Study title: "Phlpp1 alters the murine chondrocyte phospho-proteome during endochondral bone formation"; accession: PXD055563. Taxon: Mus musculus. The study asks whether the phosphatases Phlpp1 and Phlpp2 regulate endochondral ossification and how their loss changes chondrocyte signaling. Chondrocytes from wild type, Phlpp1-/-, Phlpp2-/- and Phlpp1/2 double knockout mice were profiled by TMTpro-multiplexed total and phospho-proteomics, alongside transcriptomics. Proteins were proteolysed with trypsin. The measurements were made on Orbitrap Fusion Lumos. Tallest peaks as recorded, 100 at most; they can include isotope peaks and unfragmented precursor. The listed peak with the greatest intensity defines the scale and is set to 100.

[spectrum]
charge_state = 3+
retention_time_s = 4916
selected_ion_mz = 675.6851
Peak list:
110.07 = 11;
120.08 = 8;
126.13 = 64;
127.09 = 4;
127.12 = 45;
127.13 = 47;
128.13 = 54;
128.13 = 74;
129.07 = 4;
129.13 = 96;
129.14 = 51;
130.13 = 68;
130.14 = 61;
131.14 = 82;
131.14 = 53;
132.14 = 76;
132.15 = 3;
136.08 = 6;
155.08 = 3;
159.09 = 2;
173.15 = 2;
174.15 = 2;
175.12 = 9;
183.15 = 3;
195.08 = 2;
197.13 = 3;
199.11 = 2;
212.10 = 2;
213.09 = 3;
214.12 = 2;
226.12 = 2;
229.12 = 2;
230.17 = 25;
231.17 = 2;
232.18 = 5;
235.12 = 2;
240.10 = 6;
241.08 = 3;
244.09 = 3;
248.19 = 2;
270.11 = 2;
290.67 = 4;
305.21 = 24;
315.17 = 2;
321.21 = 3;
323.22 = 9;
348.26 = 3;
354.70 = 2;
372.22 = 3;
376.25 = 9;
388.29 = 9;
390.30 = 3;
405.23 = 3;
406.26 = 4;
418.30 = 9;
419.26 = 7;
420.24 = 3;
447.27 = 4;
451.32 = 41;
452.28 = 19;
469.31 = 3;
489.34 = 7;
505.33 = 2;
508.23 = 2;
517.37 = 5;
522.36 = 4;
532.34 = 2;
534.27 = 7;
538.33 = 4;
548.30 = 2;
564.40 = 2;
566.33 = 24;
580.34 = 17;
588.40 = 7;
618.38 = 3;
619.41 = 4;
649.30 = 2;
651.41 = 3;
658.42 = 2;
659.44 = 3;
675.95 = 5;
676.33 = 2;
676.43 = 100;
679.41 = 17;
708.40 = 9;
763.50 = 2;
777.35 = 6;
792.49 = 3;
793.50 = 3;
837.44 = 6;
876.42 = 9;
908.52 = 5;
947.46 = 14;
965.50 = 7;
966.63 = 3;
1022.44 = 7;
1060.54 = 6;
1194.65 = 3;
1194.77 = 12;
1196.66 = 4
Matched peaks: [(120.08, "immonium F"), (126.13, "tag reporter"), (127.12, "tag reporter"), (127.13, "tag reporter"), (128.13, "tag reporter"), (128.13, "tag reporter"), (129.13, "tag reporter"), (129.14, "tag reporter"), (130.13, "tag reporter"), (130.14, "tag reporter"), (131.14, "tag reporter"), (131.14, "tag reporter"), (132.14, "tag reporter"), (132.15, "tag reporter"), (175.12, "y(1)"), (305.21, "tag ion"), (405.23, "y(3)"), (452.28, "b(1)"), (534.27, "y(4)"), (580.34, "b(2)"), (649.30, "y(5)"), (708.40, "b(3)"), (777.35, "y(6)"), (837.44, "b(4)"), (876.42, "y(7)"), (947.46, "y(8)"), (965.50, "b(5)"), (1060.54, "y(9)")]
ID: [TMTpro]-FQQEQLAVQDEMVR (0.99)
PTMs: a TMTpro tag on the N-terminus
Formula: C81[13C]7H142N22[15N]2O28S
Monoisotopic mass: 2024.0322 Da
Cleavages seen: 12 of 13
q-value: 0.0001
Source protein: MICOS complex subunit Mic25 (Chchd6, Q91VN4)
Location: 128-141
Neutral mass: 2024.033 Da